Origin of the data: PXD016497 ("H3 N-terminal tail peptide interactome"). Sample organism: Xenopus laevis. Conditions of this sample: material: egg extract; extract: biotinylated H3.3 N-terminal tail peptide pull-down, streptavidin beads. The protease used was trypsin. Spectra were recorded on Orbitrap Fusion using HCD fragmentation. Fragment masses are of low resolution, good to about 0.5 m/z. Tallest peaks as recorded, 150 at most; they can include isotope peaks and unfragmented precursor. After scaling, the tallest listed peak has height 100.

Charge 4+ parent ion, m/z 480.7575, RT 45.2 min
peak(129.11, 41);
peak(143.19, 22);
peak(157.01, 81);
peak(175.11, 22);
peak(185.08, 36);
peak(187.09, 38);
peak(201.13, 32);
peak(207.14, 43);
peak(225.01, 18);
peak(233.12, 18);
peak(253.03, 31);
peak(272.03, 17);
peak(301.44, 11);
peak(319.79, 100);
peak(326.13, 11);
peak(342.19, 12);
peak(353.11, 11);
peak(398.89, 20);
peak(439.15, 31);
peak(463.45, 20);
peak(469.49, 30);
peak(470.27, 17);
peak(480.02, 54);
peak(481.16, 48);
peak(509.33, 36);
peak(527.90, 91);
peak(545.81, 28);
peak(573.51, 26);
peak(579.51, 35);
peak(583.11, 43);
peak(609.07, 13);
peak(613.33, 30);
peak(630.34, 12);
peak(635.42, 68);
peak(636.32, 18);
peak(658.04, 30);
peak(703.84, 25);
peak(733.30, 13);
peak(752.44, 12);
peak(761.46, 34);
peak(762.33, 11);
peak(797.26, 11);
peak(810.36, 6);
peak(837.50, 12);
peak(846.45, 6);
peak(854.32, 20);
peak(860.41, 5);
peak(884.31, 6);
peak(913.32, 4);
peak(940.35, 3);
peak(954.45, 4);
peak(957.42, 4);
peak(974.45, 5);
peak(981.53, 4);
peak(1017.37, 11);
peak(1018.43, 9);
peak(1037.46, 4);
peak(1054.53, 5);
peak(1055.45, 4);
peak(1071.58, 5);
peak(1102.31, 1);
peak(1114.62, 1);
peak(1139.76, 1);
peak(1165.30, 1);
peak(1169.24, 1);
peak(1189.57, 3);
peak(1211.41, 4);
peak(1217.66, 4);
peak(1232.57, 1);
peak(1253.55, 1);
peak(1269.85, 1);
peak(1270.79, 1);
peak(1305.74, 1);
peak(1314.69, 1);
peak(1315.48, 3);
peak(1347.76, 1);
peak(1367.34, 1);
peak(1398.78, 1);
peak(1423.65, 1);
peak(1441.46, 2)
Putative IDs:
1) ALTIDHSQPFGDLPRPR 0.99
Calculated mass: 1919.0013 Da
Share of listed intensity explained: 43%
Bond coverage: 10 of 16
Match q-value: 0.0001
Measured neutral mass: 1919.001 Da
Order taken from the database: A1-L2, S7-Q8, G11-R15
Interpreted peaks:
y5++ or y8+++ 319.79
y9++ 527.90
a2 or y1-H2O 157.01
y11++ 635.42
b16+++ or y10-H2O++ 583.11
b2 185.08
y15+++ 579.51
y13++ 761.46
y14+++ 545.81
y12++ 703.84
y1 175.11
y2 272.03
y13-H2O++ 752.44
b6++ 326.13
y7 810.36
y9 1054.53
y8 957.42
y9-NH3 1037.46